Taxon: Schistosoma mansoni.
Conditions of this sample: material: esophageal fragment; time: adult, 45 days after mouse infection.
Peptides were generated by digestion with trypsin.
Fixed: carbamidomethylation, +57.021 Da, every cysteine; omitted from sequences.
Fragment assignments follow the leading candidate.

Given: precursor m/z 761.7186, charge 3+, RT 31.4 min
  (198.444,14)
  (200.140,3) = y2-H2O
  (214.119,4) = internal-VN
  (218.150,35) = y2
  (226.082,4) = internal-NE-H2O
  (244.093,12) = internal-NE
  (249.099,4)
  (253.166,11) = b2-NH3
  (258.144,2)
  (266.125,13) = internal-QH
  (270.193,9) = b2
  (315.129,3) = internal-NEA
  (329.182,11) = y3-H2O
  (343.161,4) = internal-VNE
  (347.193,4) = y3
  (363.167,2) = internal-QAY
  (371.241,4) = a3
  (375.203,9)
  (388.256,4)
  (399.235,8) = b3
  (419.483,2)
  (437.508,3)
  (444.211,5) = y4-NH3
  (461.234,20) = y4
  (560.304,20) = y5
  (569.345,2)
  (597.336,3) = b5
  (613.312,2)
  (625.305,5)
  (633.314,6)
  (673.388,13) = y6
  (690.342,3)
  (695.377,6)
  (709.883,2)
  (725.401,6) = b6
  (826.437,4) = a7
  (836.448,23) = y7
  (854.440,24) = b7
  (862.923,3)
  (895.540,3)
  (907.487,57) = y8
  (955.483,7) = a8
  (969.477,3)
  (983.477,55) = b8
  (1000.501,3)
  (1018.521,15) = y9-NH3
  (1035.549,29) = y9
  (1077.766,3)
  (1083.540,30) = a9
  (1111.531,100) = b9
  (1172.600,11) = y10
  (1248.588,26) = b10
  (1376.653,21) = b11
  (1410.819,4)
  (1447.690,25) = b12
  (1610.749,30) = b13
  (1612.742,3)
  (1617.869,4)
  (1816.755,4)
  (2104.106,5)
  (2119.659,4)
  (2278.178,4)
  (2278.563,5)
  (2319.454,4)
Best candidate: IREPTQEEQHQAYIVNEAK 99%
Formula: C98H155N29O34; Calculated mass: 2282.1291 Da; Intensity explained: 85%; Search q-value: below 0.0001; Neutral mass: 2282.134 Da; Order taken from the database: I1-R2, P4-T5, A18-K19